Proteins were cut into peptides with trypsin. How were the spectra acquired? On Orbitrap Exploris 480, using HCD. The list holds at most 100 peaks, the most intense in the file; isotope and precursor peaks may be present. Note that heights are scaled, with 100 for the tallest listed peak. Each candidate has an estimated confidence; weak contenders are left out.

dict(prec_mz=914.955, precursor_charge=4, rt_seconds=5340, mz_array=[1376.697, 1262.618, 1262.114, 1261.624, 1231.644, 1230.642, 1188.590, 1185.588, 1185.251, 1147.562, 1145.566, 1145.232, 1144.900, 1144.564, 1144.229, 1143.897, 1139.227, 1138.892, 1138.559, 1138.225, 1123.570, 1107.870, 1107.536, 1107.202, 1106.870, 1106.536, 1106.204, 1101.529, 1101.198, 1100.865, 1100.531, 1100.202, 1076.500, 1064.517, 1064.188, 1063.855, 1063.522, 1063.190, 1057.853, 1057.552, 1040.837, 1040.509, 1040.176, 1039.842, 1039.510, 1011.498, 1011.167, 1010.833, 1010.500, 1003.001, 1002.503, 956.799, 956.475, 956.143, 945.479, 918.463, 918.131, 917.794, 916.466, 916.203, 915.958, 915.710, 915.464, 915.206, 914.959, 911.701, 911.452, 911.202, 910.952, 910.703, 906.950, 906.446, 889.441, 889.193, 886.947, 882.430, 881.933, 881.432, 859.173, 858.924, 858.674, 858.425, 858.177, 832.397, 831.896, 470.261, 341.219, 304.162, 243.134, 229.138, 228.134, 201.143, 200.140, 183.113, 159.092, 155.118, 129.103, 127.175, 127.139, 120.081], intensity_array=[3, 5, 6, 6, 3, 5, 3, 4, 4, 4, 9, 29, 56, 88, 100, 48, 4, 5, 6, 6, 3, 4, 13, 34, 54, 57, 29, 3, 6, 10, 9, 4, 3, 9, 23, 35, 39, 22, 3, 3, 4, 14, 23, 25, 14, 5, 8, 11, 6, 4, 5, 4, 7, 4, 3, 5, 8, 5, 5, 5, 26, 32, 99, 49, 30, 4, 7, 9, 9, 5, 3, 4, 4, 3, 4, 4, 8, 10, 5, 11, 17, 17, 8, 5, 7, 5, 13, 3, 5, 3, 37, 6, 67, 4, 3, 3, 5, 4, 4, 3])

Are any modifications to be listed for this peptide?
No modifications to list.

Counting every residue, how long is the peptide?
31 residues in total.

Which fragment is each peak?
304.162 is y2; 831.896 is y14++; 881.432 is y15++; 945.479 is y16++; 1002.503 is y17++; 1123.570 is y19++; 1261.624 is y21++; 917.794 is y23+++; 956.143 is y24+++; 1010.500 is y25+++; 1039.510 is y26+++; 1063.190 is y27+++; 1106.204 is y28+++; 1143.897 is y29+++; 858.177 is y29++++; 228.134 is b2; 341.219 is b3; 470.261 is b4; 200.140 is a2; 910.703 is precursor-NH3++++; 914.959 is precursor++++; 243.134 is int. LE; 120.081 is immonium F; 201.143 is a2 M+1; 229.138 is b2 M+1; 832.397 is y14++ M+1; 858.425 is y29++++ M+1; 858.674 is y29++++ M+2; 858.924 is y29++++ M+3; 881.933 is y15++ M+1; 882.430 is y15++ M+2; 910.952 is precursor-NH3++++ M+1; 911.202 is precursor-NH3++++ M+2; 911.452 is precursor-NH3++++ M+3; 915.206 is precursor++++ M+1; 915.464 is precursor++++ M+2; 915.710 is precursor++++ M+3; 918.131 is y23+++ M+1; 918.463 is y23+++ M+2; 956.475 is y24+++ M+1; 1003.001 is y17++ M+1; 1010.833 is y25+++ M+1; 1011.167 is y25+++ M+2; 1011.498 is y25+++ M+3; 1039.842 is y26+++ M+1; 1040.176 is y26+++ M+2; 1040.509 is y26+++ M+3; 1063.522 is y27+++ M+1; 1063.855 is y27+++ M+2; 1064.188 is y27+++ M+3; 1106.536 is y28+++ M+1; 1106.870 is y28+++ M+2; 1107.202 is y28+++ M+3; 1144.229 is y29+++ M+1; 1144.564 is y29+++ M+2; 1144.900 is y29+++ M+3

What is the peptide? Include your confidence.
1. NILEASYDTKFEEINKVLFGREEGQQQGEER [secure]